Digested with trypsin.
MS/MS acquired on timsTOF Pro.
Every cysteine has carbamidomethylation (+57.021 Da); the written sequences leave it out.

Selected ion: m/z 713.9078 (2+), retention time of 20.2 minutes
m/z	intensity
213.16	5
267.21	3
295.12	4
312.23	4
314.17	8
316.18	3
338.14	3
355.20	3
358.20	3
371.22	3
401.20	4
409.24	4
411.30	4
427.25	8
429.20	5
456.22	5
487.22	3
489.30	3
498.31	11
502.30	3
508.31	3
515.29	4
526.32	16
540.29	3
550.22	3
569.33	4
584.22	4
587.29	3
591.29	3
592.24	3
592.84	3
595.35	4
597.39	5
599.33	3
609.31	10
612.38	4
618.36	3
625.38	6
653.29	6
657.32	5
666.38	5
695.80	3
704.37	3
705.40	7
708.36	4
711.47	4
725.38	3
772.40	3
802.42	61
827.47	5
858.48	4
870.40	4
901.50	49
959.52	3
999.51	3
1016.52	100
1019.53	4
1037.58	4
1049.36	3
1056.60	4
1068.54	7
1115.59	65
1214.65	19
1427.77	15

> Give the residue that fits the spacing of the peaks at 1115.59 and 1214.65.
The gap comes to 99.06. The residue that fits is valine (V), residue mass 99.07.

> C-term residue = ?
That is lysine (K).

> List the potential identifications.
VLVVDVSPETQLK (0.99)

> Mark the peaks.
mz,ion
489.30,y4
358.20,y6^2
802.42,y7
901.50,y8
1016.52,y9
1115.59,y10
1214.65,y11
213.16,b2
312.23,b3
411.30,b4
526.32,b5
625.38,b6
371.22,y3-17
999.51,y9-17
508.31,b5-18
597.39,a6
705.40,precursor-17^2
314.17,int(VVD)
401.20,int(VDVS)
427.25,int(LVVD)

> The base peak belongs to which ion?
The ion observed at m/z 1016.52 is y9. It represents the last 9 residues (DVSPETQLK), charge 1+.

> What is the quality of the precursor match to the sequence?
Calculation gives m/z 713.9112, hence an error of -4.8 ppm.